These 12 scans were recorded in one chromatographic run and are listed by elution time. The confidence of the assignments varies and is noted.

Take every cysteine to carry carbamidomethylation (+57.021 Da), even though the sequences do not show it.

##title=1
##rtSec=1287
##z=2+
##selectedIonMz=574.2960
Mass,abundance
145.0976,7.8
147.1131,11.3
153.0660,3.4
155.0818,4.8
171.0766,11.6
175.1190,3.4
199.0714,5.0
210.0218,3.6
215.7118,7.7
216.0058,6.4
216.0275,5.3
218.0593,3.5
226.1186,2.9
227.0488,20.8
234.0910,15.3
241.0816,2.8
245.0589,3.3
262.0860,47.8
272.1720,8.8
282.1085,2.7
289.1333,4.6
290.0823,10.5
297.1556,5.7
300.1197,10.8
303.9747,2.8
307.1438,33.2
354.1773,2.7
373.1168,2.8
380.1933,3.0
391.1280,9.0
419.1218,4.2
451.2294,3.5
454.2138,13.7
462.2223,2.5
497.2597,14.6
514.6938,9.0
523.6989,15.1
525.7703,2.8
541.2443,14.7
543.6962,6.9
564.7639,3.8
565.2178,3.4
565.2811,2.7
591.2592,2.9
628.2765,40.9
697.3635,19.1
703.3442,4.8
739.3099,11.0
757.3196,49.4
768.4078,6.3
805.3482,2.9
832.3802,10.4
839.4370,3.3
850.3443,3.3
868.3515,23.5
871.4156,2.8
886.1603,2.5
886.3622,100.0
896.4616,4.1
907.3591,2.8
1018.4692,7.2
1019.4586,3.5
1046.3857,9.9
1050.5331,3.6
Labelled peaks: 175.1190 = y1 +R | 272.1720 = y2 +P | 697.3635 = y6 | 768.4078 = y7 +A | 839.4370 = y8 +A | 896.4616 = y9 +G | 497.2597 = y10++ +P | 1050.5331 = y11 +G | 525.7703 = y11++ | 155.0818 = b2 +PG | 380.1933 = b5 +PGA | 451.2294 = b6 +A
Best hit: PGPGAAPQAEPR, 0.90
Elemental formula: C49H78N16O16 | Precursor error: -0.6 ppm | Protein: Solute carrier family 38 member 10 (SLC38A10, A0A3Q1LQW5) | Location: 647-658 | Residues the ladder does not order: P7-E10

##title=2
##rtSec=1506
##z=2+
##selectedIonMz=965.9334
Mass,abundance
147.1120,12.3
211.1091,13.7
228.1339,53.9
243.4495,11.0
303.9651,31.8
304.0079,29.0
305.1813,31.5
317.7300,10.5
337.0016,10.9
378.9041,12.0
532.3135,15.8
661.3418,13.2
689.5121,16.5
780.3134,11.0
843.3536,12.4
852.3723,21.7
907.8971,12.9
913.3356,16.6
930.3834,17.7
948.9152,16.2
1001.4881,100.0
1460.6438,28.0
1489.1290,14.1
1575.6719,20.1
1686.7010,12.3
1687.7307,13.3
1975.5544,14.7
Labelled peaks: 147.1120 = y1 +K | 305.1813 = y3 +SA | 532.3135 = y5 +NL | 661.3418 = y6 +E | 1001.4881 = y9 +PNE | 1460.6438 = y13 | 1575.6719 = y14 +N(+0.98) | 852.3723 = y15++ +Q | 228.1339 = b2 +VQ | 930.3834 = b8 | 1686.7010 = y15-NH3 | 843.3536 = y15-H2O++ | 907.8971 = y16-NH3++ | 211.1091 = b2-NH3 | 913.3356 = b8-NH3
Best hit: VQQN(+0.98)GNCQPNEENLSAK, 0.98
Elemental formula: C76H123N25O32S | Precursor error: +1.9 ppm | Protein: Splicing regulatory glutamine/lysine-rich protein 1 (SREK1, E1BDN8) | Location: 612-628 | Residues the ladder does not order: V1-Q2, G5-Q8, P9-E11, N13-L14, S15-A16

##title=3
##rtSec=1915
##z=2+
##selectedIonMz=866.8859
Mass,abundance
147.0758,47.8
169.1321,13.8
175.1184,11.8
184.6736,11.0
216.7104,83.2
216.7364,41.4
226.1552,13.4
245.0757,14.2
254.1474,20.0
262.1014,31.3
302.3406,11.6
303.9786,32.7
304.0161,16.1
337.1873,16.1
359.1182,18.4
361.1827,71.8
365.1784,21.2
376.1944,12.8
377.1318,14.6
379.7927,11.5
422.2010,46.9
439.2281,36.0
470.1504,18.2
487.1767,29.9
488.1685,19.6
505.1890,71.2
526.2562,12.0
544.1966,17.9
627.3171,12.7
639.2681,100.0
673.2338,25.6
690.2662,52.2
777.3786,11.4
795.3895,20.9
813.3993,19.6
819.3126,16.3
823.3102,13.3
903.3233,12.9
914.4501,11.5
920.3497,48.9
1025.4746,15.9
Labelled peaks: 147.0758 = y1 +Q | 262.1014 = y2 +D | 377.1318 = y3 +N(+0.98) | 505.1890 = y4 +Q | 690.2662 = y6 +GQ | 819.3126 = y7 +E | 920.3497 = y8 +T | 439.2281 = b5 | 526.2562 = b6 +S | 627.3171 = b7 +T | 813.3993 = b9 +SV | 914.4501 = b10 +T | 245.0757 = y2-NH3 | 359.1182 = y3-H2O | 487.1767 = y4-H2O | 488.1685 = y4-NH3 | 673.2338 = y6-NH3 | 903.3233 = y8-NH3 | 422.2010 = b5-NH3 | 795.3895 = b9-H2O | 1025.4746 = b11-H2O | 254.1474 = int(GPV)
Best hit: GQGPVSTSVTEGQQN(+0.98)DQ, 0.95
Elemental formula: C68H109N21O32 | Precursor error: +1.4 ppm | Protein: Protein SEC13 homolog (SEC13, Q3ZCC9) | Location: 306-322 | Residues the ladder does not order: G1-V5, S8-V9, G12-Q13

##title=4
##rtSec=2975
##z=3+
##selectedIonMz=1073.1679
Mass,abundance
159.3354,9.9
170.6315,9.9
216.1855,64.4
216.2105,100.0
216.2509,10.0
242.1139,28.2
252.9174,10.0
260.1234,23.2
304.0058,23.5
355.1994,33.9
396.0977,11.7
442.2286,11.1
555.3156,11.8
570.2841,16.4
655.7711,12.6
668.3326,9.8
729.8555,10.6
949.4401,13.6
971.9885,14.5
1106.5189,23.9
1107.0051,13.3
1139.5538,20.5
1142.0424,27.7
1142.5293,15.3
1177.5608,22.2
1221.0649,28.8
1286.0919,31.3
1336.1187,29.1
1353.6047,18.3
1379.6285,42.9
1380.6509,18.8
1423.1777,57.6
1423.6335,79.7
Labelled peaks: 1139.5538 = y10 | 570.2841 = y10++ | 1106.5189 = y20++ | 1142.0424 = y21++ +A | 1177.5608 = y22++ +A | 1221.0649 = y23++ +S | 1336.1187 = y25++ +TE | 1379.6285 = y26++ +S | 260.1234 = b3 +SAT | 242.1139 = b3-H2O | 355.1994 = b4-H2O | 442.2286 = b5-H2O
Best hit: SATLSSTESAASEVQEEAKGN(+0.98)GEEPKPEEPK, 0.85
Elemental formula: C132H213N35O58 | Precursor error: +0.8 ppm | Protein: A-kinase anchoring protein 12 (AKAP12, A0A3Q1MSB2) | Location: 615-645 | Residues the ladder does not order: S1-T3, L4-S5, T7-E8, S12-N21, G22-K31

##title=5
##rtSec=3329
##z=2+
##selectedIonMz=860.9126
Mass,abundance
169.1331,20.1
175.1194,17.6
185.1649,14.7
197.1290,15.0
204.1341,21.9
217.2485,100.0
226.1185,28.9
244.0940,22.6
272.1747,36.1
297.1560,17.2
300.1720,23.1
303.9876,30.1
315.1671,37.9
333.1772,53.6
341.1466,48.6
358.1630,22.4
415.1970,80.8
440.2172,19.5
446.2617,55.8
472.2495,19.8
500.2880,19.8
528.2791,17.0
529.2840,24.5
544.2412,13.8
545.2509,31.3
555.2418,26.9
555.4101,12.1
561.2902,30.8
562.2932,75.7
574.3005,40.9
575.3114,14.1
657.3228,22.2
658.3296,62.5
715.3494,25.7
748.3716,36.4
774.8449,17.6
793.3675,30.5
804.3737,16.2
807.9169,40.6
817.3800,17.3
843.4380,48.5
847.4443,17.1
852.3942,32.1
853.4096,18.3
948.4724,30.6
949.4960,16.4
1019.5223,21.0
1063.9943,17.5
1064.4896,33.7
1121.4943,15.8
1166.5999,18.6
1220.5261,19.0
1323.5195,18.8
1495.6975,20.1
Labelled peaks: 574.3005 = y5 | 847.4443 = y8 +TAT | 948.4724 = y9 +T | 1019.5223 = y10 +A | 1166.5999 = y11 +F | 1495.6975 = y14 +DVD | 748.3716 = y14++ | 226.1185 = b2 +PQ | 341.1466 = b3 +D | 440.2172 = b4 +V | 555.2418 = b5 +D | 658.3296 = y6-NH3 | 852.3942 = parent-NH3++ | 297.1560 = int(PAQ)
Best hit: PQDVDFATTATPAQMK, 0.99
Elemental formula: C74H117N19O26S | Precursor error: -1.8 ppm | Protein: CCA tRNA nucleotidyltransferase 1, mitochondrial (TRNT1, A0A3Q1MPE4) | Location: 92-107 | Residues the ladder does not order: P1-Q2, T9-T11, P12-K16

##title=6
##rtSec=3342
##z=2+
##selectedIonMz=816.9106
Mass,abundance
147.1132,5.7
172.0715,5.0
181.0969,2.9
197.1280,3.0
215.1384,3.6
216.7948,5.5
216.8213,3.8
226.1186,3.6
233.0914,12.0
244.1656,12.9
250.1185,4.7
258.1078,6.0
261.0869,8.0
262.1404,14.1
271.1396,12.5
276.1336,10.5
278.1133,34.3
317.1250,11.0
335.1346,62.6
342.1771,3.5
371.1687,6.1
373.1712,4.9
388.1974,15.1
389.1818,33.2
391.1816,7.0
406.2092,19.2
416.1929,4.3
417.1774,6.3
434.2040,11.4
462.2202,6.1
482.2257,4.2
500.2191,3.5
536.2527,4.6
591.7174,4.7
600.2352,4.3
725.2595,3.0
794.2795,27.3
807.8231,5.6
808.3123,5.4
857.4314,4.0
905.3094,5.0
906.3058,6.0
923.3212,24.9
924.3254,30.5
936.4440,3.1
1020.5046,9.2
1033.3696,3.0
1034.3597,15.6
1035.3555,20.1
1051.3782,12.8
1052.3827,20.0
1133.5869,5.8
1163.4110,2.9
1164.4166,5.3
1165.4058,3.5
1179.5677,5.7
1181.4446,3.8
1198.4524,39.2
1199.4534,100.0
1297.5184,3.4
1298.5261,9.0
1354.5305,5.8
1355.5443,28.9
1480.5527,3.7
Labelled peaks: 147.1132 = y1 +K | 244.1656 = y2 +P | 857.4314 = y7 | 1020.5046 = y8 +Y | 1133.5869 = y9 +L | 482.2257 = b4-H2O | 215.1384 = a2
Best hit: ELEQLYQEQEVPK, 0.60

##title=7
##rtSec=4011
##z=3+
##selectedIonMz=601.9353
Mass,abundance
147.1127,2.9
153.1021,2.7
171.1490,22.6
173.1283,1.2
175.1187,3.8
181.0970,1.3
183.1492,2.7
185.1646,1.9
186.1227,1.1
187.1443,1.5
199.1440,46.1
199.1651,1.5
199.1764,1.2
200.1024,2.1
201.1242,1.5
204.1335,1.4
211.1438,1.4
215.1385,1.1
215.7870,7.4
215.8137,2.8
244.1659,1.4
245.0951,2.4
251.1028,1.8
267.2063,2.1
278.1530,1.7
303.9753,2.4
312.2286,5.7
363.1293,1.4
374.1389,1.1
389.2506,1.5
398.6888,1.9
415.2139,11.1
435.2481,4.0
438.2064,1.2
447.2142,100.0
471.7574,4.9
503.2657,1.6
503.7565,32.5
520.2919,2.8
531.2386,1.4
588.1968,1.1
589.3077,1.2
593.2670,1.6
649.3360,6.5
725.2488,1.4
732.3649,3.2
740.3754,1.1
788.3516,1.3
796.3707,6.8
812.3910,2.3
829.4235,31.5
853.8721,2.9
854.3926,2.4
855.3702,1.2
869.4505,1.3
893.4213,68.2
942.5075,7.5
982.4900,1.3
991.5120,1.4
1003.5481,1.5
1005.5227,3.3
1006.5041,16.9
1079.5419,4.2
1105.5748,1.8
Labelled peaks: 147.1127 = y1 +K | 278.1530 = y2 +M | 982.4900 = y8 | 1079.5419 = y9 +P | 788.3516 = y13++ | 853.8721 = y14++ +M | 588.1968 = b5 | 725.2488 = b6 +H | 363.1293 = b6++
Best hit: PMDDEHPLEEYGLMK, 0.90
Elemental formula: C78H118N18O27S2 | Precursor error: -0.8 ppm | Protein: Ubiquitin-like protein ISG15 (ISG15, O02741) | Location: 127-141 | Residues the ladder does not order: D3-E5, L8-L13

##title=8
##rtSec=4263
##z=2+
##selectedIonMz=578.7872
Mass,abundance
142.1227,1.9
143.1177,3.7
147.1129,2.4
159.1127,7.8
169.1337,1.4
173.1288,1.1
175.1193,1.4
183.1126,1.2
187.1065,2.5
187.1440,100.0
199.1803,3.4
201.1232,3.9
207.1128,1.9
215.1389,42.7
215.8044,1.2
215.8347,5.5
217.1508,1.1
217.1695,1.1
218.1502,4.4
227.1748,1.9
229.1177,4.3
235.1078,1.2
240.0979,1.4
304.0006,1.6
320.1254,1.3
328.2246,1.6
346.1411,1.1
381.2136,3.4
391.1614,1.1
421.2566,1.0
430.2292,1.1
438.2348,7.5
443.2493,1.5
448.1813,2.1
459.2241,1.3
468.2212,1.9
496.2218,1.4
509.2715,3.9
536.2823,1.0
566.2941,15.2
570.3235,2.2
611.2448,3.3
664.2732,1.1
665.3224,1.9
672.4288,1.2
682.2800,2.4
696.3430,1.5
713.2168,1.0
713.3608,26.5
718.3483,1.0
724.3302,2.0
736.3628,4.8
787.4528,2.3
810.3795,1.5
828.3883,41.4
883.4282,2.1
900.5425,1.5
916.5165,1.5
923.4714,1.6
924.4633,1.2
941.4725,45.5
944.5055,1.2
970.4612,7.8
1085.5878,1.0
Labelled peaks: 175.1193 = y1 +R | 421.2566 = y3 +FV | 536.2823 = y4 +D | 665.3224 = y5 +E | 736.3628 = y6 +A | 883.4282 = y7 +F | 970.4612 = y8 +S | 187.1065 = b2 +SV | 718.3483 = y6-H2O | 159.1127 = a2
Best hit: SVSFAEDFVR, 0.90
Elemental formula: C52H77N13O17 | Precursor error: +3.3 ppm | Protein: Serpin H1 (SERPINH1, Q2KJH6) | Location: 139-148 | Residues the ladder does not order: S1-V2, F8-V9

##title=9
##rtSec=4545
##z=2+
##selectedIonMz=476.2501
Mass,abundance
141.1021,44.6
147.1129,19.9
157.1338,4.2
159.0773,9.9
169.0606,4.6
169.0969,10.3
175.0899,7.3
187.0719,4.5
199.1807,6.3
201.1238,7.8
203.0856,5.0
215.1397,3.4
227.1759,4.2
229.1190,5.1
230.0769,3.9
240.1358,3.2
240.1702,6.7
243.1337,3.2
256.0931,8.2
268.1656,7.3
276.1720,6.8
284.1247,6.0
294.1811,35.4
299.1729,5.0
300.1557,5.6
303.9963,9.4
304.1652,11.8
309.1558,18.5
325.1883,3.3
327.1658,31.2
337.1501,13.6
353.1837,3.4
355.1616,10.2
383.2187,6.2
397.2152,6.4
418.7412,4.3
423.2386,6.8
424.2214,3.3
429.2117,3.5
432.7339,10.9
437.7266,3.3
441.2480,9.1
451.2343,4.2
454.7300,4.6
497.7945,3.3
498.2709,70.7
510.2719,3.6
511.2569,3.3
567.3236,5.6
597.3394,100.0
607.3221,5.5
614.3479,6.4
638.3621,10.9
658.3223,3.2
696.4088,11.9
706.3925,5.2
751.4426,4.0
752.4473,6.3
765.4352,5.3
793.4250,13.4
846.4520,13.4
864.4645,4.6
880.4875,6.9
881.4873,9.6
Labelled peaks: 147.1129 = y1 +K | 294.1811 = y2 +F | 441.2480 = y3 +F | 498.2709 = y4 +G | 597.3394 = y5 +V | 299.1729 = y5++ | 696.4088 = y6 +V | 765.4352 = y7 +S(-18.01) | 383.2187 = y7++ | 418.7412 = y8++ +A | 187.0719 = b2 +DA | 256.0931 = b3 +S(-18.01) | 355.1616 = b4 +V | 511.2569 = b6 +VG | 658.3223 = b7 +F | 276.1720 = y2-H2O | 423.2386 = y3-H2O | 424.2214 = y3-NH3 | 169.0606 = b2-H2O | 337.1501 = b4-H2O | 159.0773 = a2 | 327.1658 = a4 | 141.1021 = int(S(-18.01)V-CO) | 169.0969 = int(S(-18.01)V) | 240.1358 = int(AS(-18.01)V) | 268.1656 = int(S(-18.01)VV) | 304.1652 = int(VGF) | 325.1883 = int(S(-18.01)VVG) | 451.2343 = int(VGFF)
Best hit: DAS(-18.01)VVGFFK, 0.85
Elemental formula: C46H66N10O12 | Precursor error: -0.5 ppm | Protein: Protein disulfide-isomerase A3 (PDIA3, P38657) | Location: 153-161 | Residues the ladder does not order: none

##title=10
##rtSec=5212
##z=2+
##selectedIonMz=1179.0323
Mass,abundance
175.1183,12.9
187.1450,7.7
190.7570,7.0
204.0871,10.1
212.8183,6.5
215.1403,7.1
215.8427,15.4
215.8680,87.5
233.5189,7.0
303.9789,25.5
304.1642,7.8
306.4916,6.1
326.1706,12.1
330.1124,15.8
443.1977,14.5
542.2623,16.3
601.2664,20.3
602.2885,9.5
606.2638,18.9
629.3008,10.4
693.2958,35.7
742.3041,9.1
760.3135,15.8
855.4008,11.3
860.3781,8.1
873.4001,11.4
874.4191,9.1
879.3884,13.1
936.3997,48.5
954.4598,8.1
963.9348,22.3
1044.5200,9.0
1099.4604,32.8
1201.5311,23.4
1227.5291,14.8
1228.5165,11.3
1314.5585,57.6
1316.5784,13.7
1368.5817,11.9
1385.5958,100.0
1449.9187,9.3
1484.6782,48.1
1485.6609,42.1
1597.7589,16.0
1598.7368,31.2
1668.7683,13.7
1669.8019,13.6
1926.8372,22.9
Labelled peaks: -
Best hit: no peptide assigned

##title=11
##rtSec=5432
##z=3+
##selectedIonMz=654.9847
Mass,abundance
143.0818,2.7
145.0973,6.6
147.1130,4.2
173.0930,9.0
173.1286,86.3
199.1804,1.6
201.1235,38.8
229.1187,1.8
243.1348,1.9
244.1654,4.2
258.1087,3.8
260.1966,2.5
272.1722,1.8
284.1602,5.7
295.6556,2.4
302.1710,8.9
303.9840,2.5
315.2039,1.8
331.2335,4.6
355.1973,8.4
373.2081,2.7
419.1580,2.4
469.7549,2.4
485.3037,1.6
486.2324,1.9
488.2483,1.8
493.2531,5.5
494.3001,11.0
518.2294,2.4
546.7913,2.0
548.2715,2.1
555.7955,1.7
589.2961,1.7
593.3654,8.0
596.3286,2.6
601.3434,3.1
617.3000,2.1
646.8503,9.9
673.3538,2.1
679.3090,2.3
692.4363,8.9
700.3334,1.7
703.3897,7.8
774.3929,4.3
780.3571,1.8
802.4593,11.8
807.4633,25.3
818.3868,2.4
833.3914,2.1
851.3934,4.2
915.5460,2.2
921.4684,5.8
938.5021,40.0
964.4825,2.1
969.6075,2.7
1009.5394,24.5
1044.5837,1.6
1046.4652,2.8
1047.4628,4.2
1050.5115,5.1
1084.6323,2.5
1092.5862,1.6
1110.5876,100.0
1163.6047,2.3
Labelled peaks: 147.1130 = y1 +K | 493.2531 = y4 +TNM | 295.6556 = y5++ +P | 703.3897 = y6 +L | 258.1087 = b2 +EQ
Best hit: EQGIHHGLEEELPTNMK via the M+1 peak, 0.45

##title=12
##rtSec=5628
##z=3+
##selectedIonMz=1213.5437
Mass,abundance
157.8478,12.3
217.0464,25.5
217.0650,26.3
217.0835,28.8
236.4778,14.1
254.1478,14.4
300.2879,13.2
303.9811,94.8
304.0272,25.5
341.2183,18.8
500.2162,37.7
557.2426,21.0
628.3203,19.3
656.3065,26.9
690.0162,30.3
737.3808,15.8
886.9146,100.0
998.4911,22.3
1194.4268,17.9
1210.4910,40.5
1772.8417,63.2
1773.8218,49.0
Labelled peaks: 737.3808 = y7 | 998.4911 = y10 +GGF | 1772.8417 = y17 | 886.9146 = y17++ | 1210.4910 = b10 | 254.1478 = int(VPG) | 500.2162 = int(PGVMD)
Best hit: CWSSDTYNPVPGVMDGVPSANNYQGGFGTTLM(+15.99)AK via the M+1 peak, 0.60

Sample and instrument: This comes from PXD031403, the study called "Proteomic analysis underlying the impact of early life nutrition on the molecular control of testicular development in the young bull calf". In terms of species, the sample is from Bos taurus. Conditions of this sample: material: testes parenchyma. The peptides result from digestion with trypsin. Instrument: Q Exactive; fragmentation: HCD.